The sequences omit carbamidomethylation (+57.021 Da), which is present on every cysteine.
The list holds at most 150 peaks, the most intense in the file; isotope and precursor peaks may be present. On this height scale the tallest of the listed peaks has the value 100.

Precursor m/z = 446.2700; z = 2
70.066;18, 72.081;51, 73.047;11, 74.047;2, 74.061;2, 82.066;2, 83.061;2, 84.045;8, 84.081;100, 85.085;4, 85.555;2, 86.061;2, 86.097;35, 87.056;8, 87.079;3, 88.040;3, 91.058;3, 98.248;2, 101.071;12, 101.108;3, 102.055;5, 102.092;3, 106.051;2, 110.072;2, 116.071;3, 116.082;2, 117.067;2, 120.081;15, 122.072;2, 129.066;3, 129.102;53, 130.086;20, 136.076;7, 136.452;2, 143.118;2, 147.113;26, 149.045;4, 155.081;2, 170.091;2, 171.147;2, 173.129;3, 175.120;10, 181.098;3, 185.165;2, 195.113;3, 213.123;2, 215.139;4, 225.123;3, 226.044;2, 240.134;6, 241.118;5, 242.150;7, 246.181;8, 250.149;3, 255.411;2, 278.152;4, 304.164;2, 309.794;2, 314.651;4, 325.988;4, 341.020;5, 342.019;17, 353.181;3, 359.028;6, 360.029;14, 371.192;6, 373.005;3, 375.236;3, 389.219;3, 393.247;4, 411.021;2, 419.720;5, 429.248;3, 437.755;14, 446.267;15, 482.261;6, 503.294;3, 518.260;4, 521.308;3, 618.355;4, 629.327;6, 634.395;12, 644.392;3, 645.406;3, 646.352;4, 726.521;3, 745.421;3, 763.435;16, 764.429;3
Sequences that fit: {"KELQFVK": "confident, 99%"}
PTMs: none | Calculated monoisotopic mass: 890.5226 Da | Error: +3.2 ppm | Explained intensity: 67% | Backbone bonds with an ion: 6 of 6 | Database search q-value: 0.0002 | Taxon: Anaerostipes caccae | Measured neutral mass: 890.525 Da
Identified fragments: 147.113 y1; 246.181 y2; 393.247 y3; 521.308 y4; 634.395 y5; 763.435 y6; 250.149 b4(2+); 646.352 b5; 745.421 b6; 129.102 y1-H2O; 130.086 y1-NH3; 375.236 y3-H2O; 503.294 y4-H2O; 240.134 b2-H2O; 241.118 b2-NH3; 482.261 b4-NH3; 629.327 b5-NH3; 101.108 a1; 437.755 parent-NH3(2+); 446.267 parent(2+); 353.181 ELQ-H2O internal; 371.192 ELQ internal; 389.219 LQF internal; 518.260 ELQF internal; 72.081 V immonium; 84.045 E-H2O immonium; 84.081 K-NH3 immonium; 86.097 L/I immonium; 101.071 Q immonium; 102.055 E immonium; 120.081 F immonium; 85.085 K-NH3 immonium iso1

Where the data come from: The study's record names Anaerostipes caccae and Pseudoramibacter alactolyticus. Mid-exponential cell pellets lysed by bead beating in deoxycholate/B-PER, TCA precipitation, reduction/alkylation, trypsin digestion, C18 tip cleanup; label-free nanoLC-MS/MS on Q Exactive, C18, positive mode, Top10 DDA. Experimental condition: material: cells; time: mid-exponential phase. Digest: trypsin. Fragment spectra were generated by HCD and measured on Q Exactive.